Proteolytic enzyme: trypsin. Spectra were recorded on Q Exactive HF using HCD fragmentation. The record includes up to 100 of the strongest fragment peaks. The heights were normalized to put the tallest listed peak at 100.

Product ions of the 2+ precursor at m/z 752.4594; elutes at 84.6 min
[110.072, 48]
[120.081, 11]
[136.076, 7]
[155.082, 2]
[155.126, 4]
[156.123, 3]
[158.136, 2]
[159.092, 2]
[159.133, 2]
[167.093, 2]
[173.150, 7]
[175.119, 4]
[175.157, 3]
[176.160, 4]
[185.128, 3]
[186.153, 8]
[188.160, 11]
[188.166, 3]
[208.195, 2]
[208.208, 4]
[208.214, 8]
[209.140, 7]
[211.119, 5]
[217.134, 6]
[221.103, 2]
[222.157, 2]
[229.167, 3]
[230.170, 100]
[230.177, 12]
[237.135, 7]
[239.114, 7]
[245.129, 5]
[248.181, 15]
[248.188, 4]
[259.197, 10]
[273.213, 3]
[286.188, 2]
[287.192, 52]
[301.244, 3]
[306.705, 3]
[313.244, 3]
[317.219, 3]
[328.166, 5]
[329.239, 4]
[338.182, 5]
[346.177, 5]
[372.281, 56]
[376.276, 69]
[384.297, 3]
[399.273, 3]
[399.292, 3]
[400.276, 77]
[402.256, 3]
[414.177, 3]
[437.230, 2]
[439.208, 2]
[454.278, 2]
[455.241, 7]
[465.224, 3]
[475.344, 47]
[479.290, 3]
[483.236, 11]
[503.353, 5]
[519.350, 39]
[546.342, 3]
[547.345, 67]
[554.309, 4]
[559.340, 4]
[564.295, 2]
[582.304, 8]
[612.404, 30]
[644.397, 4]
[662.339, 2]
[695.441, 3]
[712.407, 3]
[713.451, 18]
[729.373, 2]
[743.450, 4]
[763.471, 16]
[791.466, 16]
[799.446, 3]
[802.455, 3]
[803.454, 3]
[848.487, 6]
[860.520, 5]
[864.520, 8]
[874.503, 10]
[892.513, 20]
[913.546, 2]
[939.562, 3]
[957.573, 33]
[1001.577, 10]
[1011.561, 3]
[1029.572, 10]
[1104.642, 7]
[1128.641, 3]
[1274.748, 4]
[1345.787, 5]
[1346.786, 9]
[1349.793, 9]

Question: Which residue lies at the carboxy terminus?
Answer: Lysine (K)

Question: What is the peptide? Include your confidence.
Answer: (tmt)-GLFPFTHVK(tmt) (0.99)

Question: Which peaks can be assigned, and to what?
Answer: 230.170 = cleaved tag, 400.276 = b2, 376.276 = y1, 547.345 = b3, 372.281 = a2, 287.192 = b1, 110.072 = imm H, 475.344 = y2, 519.350 = a3, 957.573 = y6, 612.404 = y3, 892.513 = b6, 713.451 = y4, 791.466 = b5, 763.471 = a5, 483.236 = PFTH internal, 120.081 = imm F, 1029.572 = b7, 259.197 = a1, 1001.577 = a7, 874.503 = b6-H2O, 864.520 = a6, 582.304 = PFTHV internal, 239.114 = TH internal, 209.140 = HV-CO internal, 1104.642 = y7, 237.135 = HV internal, 217.134 = FP-CO internal, 338.182 = THV internal, 245.129 = FP internal, 860.520 = y5, 328.166 = PFT-H2O internal, 211.119 = TH-CO internal, 346.177 = PFT internal, 644.397 = b4, 743.450 = prec-H2O++, 939.562 = y6-H2O, 1128.641 = b8, 479.290 = y6++, 695.441 = y4-H2O, 1011.561 = b7-H2O, 221.103 = TH-H2O internal

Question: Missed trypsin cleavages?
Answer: No missed sites.